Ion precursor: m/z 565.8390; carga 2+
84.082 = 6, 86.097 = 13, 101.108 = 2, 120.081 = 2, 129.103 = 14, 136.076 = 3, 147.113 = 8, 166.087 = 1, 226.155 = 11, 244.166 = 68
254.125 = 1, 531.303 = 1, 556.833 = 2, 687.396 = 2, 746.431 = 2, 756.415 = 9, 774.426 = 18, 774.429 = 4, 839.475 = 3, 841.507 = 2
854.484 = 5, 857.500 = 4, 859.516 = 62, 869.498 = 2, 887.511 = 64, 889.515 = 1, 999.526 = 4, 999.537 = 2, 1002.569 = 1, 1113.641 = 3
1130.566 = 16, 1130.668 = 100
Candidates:
* NRLFVGSIPK (0.99)
Modifications: none | Calculated monoisotopic mass: 1129.6608 Da | Matched intensity: 89% | Backbone bonds with an ion: 5 of 9
Marked peaks: 84.082 -> immonium K-NH3; 86.097 -> immonium L/I; 101.108 -> immonium K; 120.081 -> immonium F; 129.103 -> y(1)-H2O; 147.113 -> y(1); 226.155 -> y(2)-H2O; 244.166 -> y(2); 254.125 -> b(2)-NH3; 531.303 -> b(4); 556.833 -> parent-H2O^2; 687.396 -> b(6); 746.431 -> a(7); 756.415 -> b(7)-H2O; 774.426 -> b(7); 859.516 -> a(8); 869.498 -> b(8)-H2O; 887.511 -> b(8); 1130.668 -> parent

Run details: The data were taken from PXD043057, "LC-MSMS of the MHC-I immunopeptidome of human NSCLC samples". The sample under study is from Homo sapiens. The sample: material: lung tumor tissue; clinical group: non-small cell lung carcinoma; extract: MHC class I immunoprecipitation (W6/32), eluted peptides. Proteolytic digestion was not part of the sample preparation. Analysis was carried out on orbitrap.